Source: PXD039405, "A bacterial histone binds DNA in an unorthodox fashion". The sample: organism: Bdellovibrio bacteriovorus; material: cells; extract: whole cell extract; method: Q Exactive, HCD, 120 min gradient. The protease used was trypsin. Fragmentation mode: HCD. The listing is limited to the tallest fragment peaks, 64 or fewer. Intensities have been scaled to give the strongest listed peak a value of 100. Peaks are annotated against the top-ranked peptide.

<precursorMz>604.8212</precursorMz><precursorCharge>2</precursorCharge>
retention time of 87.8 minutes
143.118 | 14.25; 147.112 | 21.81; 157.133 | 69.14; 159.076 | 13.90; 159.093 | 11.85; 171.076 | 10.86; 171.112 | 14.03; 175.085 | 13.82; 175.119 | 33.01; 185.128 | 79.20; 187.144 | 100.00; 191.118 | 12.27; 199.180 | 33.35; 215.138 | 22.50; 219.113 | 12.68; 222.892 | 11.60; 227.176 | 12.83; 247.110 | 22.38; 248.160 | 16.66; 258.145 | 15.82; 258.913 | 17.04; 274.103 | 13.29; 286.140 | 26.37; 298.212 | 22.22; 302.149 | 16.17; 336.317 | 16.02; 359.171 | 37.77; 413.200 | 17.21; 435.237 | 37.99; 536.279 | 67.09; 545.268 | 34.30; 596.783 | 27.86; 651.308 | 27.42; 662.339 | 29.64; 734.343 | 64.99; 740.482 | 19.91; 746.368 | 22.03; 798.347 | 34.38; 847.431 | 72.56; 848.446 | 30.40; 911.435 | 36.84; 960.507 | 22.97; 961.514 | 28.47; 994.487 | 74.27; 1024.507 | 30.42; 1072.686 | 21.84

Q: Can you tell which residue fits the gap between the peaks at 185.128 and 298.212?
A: The residue matching the gap of 113.084 is leucine or isoleucine (L/I), residue mass 113.084.

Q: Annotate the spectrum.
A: 175.119 -> y1, 435.237 -> y3, 536.279 -> y4, 651.308 -> y5, 798.347 -> y6, 911.435 -> y7, 1024.507 -> y8, 185.128 -> b2, 298.212 -> b3, 734.343 -> y6-CH4SO, 847.431 -> y7-CH4SO, 157.133 -> a2

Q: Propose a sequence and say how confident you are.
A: AIILM(ox)DTPYR
Posterior probability: 90%
Runners-up: AIIIM(ox)DTPYR, 10%
Leucine and isoleucine cannot be told apart here.

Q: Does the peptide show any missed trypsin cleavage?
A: None were missed.

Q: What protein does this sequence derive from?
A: 16S rRNA (Cytidine(1402)-2'-O)-methyltransferase (B9G79_03820, A0A1Z3N5K7, Bdellovibrio bacteriovorus), residues 153 to 162; the same sequence is also encoded elsewhere (other genes: 1).